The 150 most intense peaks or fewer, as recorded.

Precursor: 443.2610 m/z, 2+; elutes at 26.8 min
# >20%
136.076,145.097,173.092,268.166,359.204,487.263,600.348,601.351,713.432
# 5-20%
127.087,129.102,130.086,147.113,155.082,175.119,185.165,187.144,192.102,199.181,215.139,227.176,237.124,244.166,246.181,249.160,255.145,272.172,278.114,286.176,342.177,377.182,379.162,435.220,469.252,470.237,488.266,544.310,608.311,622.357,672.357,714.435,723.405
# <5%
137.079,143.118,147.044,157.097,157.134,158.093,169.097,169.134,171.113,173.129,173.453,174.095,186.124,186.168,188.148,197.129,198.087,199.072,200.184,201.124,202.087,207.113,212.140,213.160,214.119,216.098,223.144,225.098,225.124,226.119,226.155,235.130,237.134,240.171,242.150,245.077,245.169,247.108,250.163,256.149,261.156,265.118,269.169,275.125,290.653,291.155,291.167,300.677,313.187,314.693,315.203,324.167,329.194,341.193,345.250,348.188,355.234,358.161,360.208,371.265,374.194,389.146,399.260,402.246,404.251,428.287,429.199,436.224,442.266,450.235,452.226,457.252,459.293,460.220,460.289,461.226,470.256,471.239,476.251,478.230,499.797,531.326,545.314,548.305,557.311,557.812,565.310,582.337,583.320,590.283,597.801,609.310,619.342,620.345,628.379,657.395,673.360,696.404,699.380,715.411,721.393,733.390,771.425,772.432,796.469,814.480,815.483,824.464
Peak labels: 175.12 y1+, 272.17 y2+, 359.20 y3+, 487.26 y4+, 600.35 y5+, 300.68 y5++, 713.43 y6+, 814.48 y7+, 173.09 b2+, 286.18 b3+, 399.26 b4+, 158.09 y1-NH3+, 255.15 y2-NH3+, 341.19 y3-H2O+, 342.18 y3-NH3+, 469.25 y4-H2O+, 470.24 y4-NH3+, 235.13 y4-H2O++, 582.34 y5-H2O+, 583.32 y5-NH3+, 696.40 y6-NH3+, 796.47 y7-H2O+, 155.08 b2-H2O+, 268.17 b3-H2O+, 145.10 a2+, 371.27 a4+, 187.14 int TL-CO, 197.13 int TL-H2O, 198.09 int QS-H2O, 199.18 int LL-CO, 215.14 int TL, 216.10 int QS, 227.18 int LL, 242.15 int LQ, 355.23 int LLQ, 442.27 int LLQS, 174.10 b2+ iso1, 188.15 int TL-CO iso1, 200.18 int LL-CO iso1, 256.15 y2-NH3+ iso1, 269.17 b3-H2O+ iso1, 360.21 y3+ iso1, 470.26 y4-H2O+ iso1, 471.24 y4-NH3+ iso1, 488.27 y4+ iso1, 601.35 y5+ iso1, 714.44 y6+ iso1, 815.48 y7+ iso1
Top hit: ATLLQSPR
P(correct): 99%
Mods: none | Calculated mass: 884.5080 Da | Error: -0.6 ppm | Share of listed intensity explained: 61% | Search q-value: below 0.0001 | Measured neutral mass: 884.507 Da
Probably co-isolated: YTYNVVK (2+, m/z 443.74): 147.11 y1+, 246.18 y2+, 265.12 b2+, 345.25 y3+, 459.29 y4+, 622.36 y5+, 723.41 y6+

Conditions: Organisms in this study: Sulfurospirillum multivorans and Sulfurospirillum cavolei NBRC 109482. Sample details: material: cells; extract: crude extract, short SDS gel cleanup. Digested with trypsin. Fragmentation: HCD; instrument: Orbitrap Fusion.